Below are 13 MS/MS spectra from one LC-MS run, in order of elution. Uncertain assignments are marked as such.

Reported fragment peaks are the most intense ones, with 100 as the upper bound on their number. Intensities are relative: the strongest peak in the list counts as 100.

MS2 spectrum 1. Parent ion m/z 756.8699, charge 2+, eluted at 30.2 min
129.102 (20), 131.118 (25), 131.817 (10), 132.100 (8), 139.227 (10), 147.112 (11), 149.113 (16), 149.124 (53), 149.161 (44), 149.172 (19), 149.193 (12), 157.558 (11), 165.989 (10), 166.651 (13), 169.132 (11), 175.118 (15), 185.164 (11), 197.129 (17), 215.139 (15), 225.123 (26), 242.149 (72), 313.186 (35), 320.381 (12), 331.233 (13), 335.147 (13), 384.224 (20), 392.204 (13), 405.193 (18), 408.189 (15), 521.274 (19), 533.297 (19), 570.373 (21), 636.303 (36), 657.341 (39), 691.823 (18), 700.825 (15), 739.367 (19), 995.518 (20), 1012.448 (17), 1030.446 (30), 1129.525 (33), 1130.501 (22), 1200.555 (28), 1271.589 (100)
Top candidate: LQAAVD[Dehydrated]GPMDKKEE, probability 0.20 or LQAAVDGPMD[Dehydrated]KKEE, probability 0.20
Assignments (best match):
y12	1271.589
b2	242.149
y12(2+)	636.303
b3	313.186
y10	1129.525
y9	1030.446
y11	1200.555
b2-NH3	225.123
b4	384.224
y4	533.297
y3	405.193
y13-NH3(2+)	691.823
y9-H2O	1012.448

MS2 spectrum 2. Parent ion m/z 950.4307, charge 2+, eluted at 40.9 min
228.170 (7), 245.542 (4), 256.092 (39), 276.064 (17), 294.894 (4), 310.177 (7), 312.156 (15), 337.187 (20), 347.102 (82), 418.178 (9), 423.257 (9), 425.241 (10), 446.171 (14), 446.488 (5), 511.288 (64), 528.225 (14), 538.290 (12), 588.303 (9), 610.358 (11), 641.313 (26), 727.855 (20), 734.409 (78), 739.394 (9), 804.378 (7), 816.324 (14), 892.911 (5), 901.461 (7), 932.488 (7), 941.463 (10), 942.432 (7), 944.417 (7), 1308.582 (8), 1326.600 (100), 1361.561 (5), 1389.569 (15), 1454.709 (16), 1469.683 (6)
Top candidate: DC[Carbamidomethyl]AVKPC[Carbamidomethyl]QSDEVPD[Dehydrated]GIK, probability 0.85
Assignments:
y12	1326.600
b3	347.102
y5	511.288
y13(2+)	727.855
b2	276.064
y13	1454.709
b12	1389.569
b4	446.171
y6	610.358
y9	941.463
y7	739.394
a4	418.178
y12-H2O	1308.582
y15-NH3(2+)	804.378
internal VK	228.170
y16(2+)	892.911

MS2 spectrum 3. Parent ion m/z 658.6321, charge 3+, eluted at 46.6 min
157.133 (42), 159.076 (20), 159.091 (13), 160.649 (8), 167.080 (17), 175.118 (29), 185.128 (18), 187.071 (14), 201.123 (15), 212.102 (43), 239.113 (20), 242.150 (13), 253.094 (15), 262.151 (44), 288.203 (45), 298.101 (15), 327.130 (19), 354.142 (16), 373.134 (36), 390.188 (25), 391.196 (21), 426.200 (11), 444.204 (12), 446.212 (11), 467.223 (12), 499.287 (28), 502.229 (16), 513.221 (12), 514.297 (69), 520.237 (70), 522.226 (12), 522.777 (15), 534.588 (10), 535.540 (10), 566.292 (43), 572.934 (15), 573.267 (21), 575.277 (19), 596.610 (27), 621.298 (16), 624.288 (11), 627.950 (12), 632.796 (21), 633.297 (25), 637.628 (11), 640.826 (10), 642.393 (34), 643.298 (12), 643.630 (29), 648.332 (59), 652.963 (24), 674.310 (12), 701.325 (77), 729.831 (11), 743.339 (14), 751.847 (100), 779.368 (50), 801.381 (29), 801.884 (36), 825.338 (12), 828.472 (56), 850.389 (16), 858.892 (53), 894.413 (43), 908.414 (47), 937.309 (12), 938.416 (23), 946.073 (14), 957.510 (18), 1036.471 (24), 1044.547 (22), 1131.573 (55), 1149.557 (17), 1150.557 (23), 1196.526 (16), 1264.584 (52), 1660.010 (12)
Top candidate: GT[Formyl]ADVTHDLQEMKEESR, probability 0.55 or [Formyl]-GTADVTHDLQEMKEESR, probability 0.35
Assignments (best match):
y12(2+)	751.847
y11(2+)	701.325
y4	520.237
y5	648.332
y14(2+)	858.892
y10	1264.584
y6	779.368
y7	908.414
y2	262.151
y15(2+)	894.413
y13(2+) 13C	801.884
b4	373.134
y1	175.118
y13(2+)	801.381
y15(3+)	596.610
y6(2+)	390.188
y10(2+) 13C	633.297
y8	1036.471
precursor-NH3(3+)	652.963
b9	938.416
y9 13C	1150.557
y10(2+)	632.796
y3	391.196
y14(3+) 13C	573.267
a2	159.076
internal TH	239.113
y9(2+)	575.277
y9	1149.557
y4-H2O	502.229
y14-NH3(2+)	850.389
internal THD	354.142
internal VT	201.123
internal HD	253.094
y14(3+)	572.934
b2	187.071
y12-NH3(2+)	743.339
internal LQ	242.150
internal THDL	467.223
b8	825.338
y10-NH3(2+)	624.288

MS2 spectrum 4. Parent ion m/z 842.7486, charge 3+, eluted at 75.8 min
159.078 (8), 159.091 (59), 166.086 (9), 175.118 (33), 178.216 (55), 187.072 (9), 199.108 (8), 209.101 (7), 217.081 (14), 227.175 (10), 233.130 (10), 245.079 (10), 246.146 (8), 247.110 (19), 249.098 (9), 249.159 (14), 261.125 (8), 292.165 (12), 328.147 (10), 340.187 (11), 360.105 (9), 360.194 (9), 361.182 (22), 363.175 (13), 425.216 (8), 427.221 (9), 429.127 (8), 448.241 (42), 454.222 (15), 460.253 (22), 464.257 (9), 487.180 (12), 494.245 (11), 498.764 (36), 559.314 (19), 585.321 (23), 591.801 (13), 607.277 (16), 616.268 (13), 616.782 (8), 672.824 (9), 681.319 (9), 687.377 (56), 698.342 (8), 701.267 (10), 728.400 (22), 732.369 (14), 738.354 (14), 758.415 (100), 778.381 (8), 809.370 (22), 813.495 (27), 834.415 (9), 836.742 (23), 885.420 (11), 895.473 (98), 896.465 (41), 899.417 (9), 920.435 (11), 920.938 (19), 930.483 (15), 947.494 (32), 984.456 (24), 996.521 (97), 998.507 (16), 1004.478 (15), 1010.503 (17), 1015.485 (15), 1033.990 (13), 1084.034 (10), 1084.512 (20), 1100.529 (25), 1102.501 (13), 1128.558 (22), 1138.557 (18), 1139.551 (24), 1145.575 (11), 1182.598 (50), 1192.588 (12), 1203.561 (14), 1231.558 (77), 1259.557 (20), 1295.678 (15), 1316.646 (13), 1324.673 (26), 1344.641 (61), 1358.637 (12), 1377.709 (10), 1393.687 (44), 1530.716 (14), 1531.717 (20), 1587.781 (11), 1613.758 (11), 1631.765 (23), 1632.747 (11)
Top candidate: IYSRPDD[Dehydrated]SVSELWTHAQVVGER, probability 0.65 or IYSRPDDS[Dehydrated]VSELWTHAQVVGER, probability 0.15
Assignments (best match):
y7	758.415
y8	895.473
y9	996.521
b11	1231.558
b12	1344.641
immonium W	159.091
y6	687.377
y10	1182.598
y8(2+)	448.241
y9(2+)	498.764
y1	175.118
b17(2+)	984.456
precursor-H2O(3+)	836.742
b14	1631.765
y3	361.182
y4	460.253
b13 13C	1531.717
b10-H2O	1084.512
b16(2+) 13C	920.938
y5	559.314
b11-H2O(2+)	607.277
b9	1015.485
y11	1295.678
b6	732.369
b13	1530.716
a2	249.159
a11	1203.561
internal SE	217.081
b10	1102.501
a12	1316.646
y10(2+)	591.801
b18(2+)	1033.990
b14-H2O	1613.758
b16(2+)	920.435
internal GE	187.072
b12(2+)	672.824
internal HA	209.101

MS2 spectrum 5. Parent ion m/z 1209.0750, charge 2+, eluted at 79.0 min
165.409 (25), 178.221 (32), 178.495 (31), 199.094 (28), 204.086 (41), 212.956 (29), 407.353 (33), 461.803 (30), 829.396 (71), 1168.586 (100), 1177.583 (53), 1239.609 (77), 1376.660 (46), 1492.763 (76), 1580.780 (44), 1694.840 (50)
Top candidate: PAPDAAAEDSPGVAPELPEDEAIR, probability 0.60
Assignments:
y10	1168.586
y11	1239.609
y14	1492.763
y7	829.396
y16	1694.840

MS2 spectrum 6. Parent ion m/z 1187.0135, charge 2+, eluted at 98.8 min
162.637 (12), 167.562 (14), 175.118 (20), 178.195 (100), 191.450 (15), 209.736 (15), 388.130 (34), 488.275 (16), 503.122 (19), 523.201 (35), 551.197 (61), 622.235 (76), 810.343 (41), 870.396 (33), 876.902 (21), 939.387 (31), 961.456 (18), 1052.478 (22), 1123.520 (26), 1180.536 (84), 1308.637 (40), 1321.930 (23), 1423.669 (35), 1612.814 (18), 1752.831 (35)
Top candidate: C[Pyro-carbamidomethyl]PFYAAEQDKGALEGSSC[Carbamidomethyl]PFR, probability 0.70
Assignments:
y11	1180.536
b5	622.235
b4	551.197
y7	810.343
y12	1308.637
y13	1423.669
a4	523.201
b3	388.130
y8	939.387
y10	1123.520
y9	1052.478
y1	175.118

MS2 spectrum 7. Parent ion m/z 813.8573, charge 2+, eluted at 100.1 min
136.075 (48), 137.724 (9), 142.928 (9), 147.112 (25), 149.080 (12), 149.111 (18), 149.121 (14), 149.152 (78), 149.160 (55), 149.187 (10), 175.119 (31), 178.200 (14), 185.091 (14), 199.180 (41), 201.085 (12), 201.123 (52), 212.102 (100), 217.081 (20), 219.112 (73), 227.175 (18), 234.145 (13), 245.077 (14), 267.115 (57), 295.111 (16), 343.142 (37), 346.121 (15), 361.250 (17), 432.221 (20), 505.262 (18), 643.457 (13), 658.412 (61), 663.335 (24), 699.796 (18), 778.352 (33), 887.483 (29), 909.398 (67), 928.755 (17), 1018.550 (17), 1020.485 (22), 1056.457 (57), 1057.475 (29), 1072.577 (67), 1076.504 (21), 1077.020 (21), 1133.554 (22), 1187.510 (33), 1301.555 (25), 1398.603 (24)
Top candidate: DIPNMFMDSAGS[Formyl]VSK, probability 0.80
Assignments:
y9	909.398
y10	1056.457
a2	201.123
internal PNM	343.142
y11	1187.510
y8	778.352
y12	1301.555
y1	147.112
y7	663.335
y13	1398.603
y5	505.262
y13(2+)	699.796
y2	234.145

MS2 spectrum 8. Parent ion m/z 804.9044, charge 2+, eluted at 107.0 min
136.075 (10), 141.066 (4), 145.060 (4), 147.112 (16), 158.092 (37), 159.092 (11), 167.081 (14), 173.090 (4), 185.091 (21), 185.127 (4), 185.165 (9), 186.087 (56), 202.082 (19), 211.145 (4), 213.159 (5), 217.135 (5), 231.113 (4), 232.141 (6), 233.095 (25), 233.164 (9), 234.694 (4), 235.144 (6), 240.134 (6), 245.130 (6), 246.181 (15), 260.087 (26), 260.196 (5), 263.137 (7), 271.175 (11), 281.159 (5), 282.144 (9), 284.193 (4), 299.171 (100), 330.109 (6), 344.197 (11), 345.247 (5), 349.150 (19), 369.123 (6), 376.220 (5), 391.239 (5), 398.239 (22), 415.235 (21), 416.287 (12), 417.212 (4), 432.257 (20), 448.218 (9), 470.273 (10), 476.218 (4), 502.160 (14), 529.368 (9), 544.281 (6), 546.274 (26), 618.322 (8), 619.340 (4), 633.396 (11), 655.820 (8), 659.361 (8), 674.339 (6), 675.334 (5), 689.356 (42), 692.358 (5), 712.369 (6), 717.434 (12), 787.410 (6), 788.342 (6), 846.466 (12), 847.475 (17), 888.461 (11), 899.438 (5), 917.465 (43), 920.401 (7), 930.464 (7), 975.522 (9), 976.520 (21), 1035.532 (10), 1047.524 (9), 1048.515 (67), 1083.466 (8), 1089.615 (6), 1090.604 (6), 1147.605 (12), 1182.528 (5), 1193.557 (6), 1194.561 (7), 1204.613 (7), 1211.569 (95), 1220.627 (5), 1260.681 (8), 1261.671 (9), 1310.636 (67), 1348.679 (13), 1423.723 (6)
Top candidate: NAIVYMIDAADREK, probability 0.99
Assignments:
b3	299.171
y10	1211.569
y11	1310.636
y9	1048.515
b2	186.087
y8	917.465
y6	689.356
a2	158.092
b4	398.239
y3-NH3	415.235
y3	432.257
y1	147.112
a3	271.175
immonium Y	136.075
b3-NH3	282.144
internal IV-CO	185.165
y5	618.322
y11(2+)	655.820
y10-NH3	1194.561
internal VY	263.137
y12	1423.723
internal VY-CO	235.144
internal MI	245.130
y10-H2O	1193.557
b7-H2O	787.410
b5-NH3	544.281
y12(2+)	712.369
b6-H2O	674.339
internal MI-CO	217.135
internal IVY	376.220
internal IV	213.159
b3-H2O	281.159
internal AI	185.127

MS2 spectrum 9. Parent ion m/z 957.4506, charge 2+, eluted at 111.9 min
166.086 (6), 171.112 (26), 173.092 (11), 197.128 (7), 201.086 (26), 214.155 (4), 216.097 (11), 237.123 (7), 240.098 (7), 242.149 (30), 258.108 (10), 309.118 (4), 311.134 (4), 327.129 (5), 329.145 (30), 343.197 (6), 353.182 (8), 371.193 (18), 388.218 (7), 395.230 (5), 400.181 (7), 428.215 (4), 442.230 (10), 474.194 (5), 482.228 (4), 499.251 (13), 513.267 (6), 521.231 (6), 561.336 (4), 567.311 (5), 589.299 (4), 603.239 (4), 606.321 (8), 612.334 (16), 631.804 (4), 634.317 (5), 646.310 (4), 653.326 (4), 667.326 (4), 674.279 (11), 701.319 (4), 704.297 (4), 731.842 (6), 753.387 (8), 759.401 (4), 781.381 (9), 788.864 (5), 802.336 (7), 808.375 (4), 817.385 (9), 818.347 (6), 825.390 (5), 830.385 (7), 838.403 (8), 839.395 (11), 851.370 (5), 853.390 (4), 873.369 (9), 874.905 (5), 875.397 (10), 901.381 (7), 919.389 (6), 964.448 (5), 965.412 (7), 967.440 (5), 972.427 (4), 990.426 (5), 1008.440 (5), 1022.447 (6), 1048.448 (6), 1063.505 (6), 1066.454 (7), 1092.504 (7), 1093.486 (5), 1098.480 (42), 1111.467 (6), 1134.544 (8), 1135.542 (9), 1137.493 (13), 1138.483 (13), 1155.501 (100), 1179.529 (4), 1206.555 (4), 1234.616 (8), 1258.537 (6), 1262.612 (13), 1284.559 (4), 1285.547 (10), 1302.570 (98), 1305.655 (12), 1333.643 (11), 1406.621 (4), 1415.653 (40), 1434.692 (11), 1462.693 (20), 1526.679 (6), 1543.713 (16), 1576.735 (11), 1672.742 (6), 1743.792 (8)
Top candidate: AVAEQLFGPQAQAENTAF and a sodium ion in place of a proton (+21.982 Da), position not fixed by the fragments, probability 0.90
Assignments:
y11	1155.501
y12	1302.570
y10	1098.480
y13	1415.653
internal AEQ	329.145
b3	242.149
internal AE	201.086
b2	171.112
b14	1462.693
b4	371.193
y14	1543.713
b6	612.334
y11-NH3	1138.483
b5	499.251
y11-H2O	1137.493
internal NT	216.097
internal TA	173.092
y6	674.279
b15	1576.735
a14	1434.692
internal EQ	258.108
internal AEQL	442.230
y12-NH3	1285.547
y8	873.369
y16	1743.792
b4-H2O	353.182
y7	802.336
internal EQ-H2O	240.098
y2	237.123
a4	343.197
y1	166.086
y14-NH3	1526.679
y15	1672.742
b5-NH3	482.228
b7	759.401
y12-H2O	1284.559
internal VAEQ	428.215
y5	603.239
internal AEQ-H2O	311.134
a3	214.155

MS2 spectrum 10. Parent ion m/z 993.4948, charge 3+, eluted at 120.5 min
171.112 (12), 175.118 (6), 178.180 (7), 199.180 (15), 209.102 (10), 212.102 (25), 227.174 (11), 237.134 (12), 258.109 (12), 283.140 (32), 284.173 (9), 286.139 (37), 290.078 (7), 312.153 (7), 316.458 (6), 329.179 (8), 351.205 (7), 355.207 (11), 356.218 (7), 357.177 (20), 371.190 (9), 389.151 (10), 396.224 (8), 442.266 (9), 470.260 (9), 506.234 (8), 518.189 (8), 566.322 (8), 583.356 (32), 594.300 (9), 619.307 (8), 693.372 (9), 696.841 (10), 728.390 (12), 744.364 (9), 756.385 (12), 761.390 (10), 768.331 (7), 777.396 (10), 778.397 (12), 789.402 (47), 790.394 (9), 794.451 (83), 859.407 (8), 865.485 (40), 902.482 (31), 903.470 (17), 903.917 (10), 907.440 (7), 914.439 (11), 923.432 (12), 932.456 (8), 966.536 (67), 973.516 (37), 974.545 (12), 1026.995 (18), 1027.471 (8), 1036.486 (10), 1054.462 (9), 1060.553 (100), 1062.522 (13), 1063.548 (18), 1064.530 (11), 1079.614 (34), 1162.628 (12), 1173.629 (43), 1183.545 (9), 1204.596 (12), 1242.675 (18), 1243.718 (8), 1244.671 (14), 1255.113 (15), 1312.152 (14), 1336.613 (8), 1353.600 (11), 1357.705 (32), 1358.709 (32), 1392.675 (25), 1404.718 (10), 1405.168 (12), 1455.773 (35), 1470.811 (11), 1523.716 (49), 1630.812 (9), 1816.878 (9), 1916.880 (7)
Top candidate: VADALTNAVAHVDDMPNALSALSD[Dehydrated]LHAHK, probability 0.70 or VADALTNAVAHVDDMPNALSALS[Dehydrated]DLHAHK, probability 0.20
Assignments (best match):
y10	1060.553
b15	1523.716
y7	789.402
y11	1173.629
y9	973.516
b3	286.139
y14	1455.773
y13	1358.709
internal PNA	283.140
y8	902.482
internal PN	212.102
b14	1392.675
b4	357.177
b11	1063.548
y19(2+)	1026.995
y24(2+)	1255.113
y12	1244.671
y20(2+)	1062.522
y23(2+)	1204.596
y14(2+)	728.390
b2	171.112
internal HV	237.134
b12	1162.628
b8	756.385
internal ADA	258.109
y3	355.207
b14(2+)	696.841
internal AH	209.102
y27(2+)	1404.718
y17	1816.878
y2	284.173
a5	442.266
b5	470.260
internal ADAL	371.190
internal PNAL	396.224
a4	329.179
b17-NH3(2+)	859.407

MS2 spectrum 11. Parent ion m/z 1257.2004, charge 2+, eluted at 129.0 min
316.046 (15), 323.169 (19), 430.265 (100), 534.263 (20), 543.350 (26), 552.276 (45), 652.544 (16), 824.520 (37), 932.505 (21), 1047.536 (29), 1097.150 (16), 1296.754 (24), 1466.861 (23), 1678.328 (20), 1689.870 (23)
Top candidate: PAGPAASPVLADGLSVSQAPAILPVSK, probability 0.90
Assignments:
y4	430.265
b7	552.276
y8	824.520
b12	1047.536
y5	543.350
y13	1296.754
y15	1466.861
b19	1689.870
b11	932.505
b7-H2O	534.263
b4	323.169

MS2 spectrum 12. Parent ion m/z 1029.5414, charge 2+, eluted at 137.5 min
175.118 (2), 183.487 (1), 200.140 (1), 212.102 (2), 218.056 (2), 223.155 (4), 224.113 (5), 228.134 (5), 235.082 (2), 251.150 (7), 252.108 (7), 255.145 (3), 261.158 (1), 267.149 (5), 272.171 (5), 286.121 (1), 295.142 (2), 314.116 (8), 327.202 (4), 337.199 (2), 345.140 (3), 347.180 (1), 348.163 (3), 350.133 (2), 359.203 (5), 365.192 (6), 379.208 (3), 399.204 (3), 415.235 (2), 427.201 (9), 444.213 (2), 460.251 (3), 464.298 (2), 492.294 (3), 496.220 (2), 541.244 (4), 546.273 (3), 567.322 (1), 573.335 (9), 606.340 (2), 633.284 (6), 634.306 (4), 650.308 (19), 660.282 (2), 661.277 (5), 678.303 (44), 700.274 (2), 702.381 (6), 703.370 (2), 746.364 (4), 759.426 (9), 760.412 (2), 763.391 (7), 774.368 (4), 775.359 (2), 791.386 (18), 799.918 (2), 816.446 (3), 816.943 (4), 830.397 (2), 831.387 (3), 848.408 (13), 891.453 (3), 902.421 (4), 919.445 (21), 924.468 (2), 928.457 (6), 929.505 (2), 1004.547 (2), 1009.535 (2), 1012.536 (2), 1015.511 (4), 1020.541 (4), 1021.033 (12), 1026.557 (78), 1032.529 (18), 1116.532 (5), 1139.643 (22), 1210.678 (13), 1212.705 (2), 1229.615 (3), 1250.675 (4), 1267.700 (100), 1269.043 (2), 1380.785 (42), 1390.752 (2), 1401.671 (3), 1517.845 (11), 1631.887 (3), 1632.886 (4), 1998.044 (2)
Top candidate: C[Pyro-carbamidomethyl]AVLNHLGALPNIELTSPR, probability 0.70
Assignments:
y12	1267.700
y9	1026.557
b6	678.303
y13	1380.785
y10	1139.643
b9	919.445
a6	650.308
b10	1032.529
b7	791.386
b8	848.408
y11	1210.678
precursor-NH3(2+)	1021.033
y14	1517.845
b4	427.201
y14(2+)	759.426
y5	573.335
b3	314.116
a7	763.391
internal NH	252.108
internal HL	251.150
internal LNH	365.192
y6	702.381
y3	359.203
y2	272.171
b6-NH3	661.277
internal LN	228.134
internal NH-CO	224.113
internal HL-CO	223.155
b5	541.244
precursor-H2O(2+)	1020.541
y15(2+) 13C	816.943
y15 13C	1632.886
b10-NH3	1015.511
y12-NH3	1250.675
b9-NH3	902.421
internal VLN	327.202
y15	1631.887
y15(2+)	816.446
a9	891.453
b8-NH3	831.387
y2-NH3	255.145
y4	460.251
internal HLGA	379.208
a4	399.204
y1	175.118
internal PN	212.102
y8	929.505
y9-NH3	1009.535
b8-H2O	830.397
b15(2+)	799.918
a3	286.121
internal LN-CO	200.140

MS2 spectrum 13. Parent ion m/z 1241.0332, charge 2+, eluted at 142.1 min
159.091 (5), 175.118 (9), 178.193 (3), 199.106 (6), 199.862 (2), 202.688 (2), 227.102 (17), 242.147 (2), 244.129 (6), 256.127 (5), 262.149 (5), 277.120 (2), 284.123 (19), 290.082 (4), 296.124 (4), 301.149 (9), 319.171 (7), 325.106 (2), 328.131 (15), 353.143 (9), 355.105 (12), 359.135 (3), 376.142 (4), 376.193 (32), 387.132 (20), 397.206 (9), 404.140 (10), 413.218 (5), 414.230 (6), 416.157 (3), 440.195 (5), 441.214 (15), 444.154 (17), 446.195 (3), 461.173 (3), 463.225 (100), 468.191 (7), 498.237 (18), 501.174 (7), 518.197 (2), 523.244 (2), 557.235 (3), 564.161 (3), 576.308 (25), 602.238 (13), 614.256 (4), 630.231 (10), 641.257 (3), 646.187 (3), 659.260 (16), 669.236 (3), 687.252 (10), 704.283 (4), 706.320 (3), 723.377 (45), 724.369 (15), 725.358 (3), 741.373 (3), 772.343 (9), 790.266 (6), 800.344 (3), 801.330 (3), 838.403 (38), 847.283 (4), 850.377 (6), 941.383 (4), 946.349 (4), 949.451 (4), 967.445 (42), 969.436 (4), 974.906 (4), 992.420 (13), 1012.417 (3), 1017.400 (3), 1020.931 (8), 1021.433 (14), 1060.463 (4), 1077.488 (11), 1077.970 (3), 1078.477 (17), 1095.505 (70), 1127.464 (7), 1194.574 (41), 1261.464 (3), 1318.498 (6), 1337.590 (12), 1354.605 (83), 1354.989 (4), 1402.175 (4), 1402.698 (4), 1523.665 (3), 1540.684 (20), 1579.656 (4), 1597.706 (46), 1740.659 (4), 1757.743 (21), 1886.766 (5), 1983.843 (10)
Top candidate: C[Pyro-carbamidomethyl]LALGPEC[Carbamidomethyl]GWC[Carbamidomethyl]VQEDFISGGSR, probability 0.70
Assignments:
y5	463.225
y12	1354.605
y10	1095.505
y14	1597.706
y7	723.377
y9	967.445
y11	1194.574
y8	838.403
y4	376.193
y6	576.308
y15	1757.743
y13	1540.684
internal PEC[Carbamidomethyl]	387.132
internal GPE	284.123
b5	498.237
y10-NH3	1078.477
internal PE	227.102
internal GPEC[Carbamidomethyl]	444.154
b4	441.214
b3	328.131
y18(2+) 13C	1021.433
y17(2+)	992.420
y12-NH3	1337.590
internal PEC[Carbamidomethyl]GW	630.231
y17	1983.843
internal C[Carbamidomethyl]GW	404.140
y1	175.118
internal LGPE	397.206
y18(2+)	1020.931
b10	1127.464
y3	319.171
internal PEC[Carbamidomethyl]GWC[Carbamidomethyl]	790.266
internal PE-CO	199.106
y2	262.149
a4	413.218
immonium W	159.091
y16	1886.766
internal EC[Carbamidomethyl]	290.082
b9	941.383
y13-NH3	1523.665
y18-NH3(2+)	1012.417
b7-H2O	706.320
y5-NH3	446.195

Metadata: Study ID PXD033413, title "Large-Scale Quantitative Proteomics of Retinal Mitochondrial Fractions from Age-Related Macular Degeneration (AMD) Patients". Sample from Homo sapiens. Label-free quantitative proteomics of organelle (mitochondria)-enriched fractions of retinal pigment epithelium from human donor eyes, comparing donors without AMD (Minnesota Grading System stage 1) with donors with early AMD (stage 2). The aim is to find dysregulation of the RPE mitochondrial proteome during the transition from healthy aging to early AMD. The protease used was trypsin. The instrument was Orbitrap Fusion Lumos.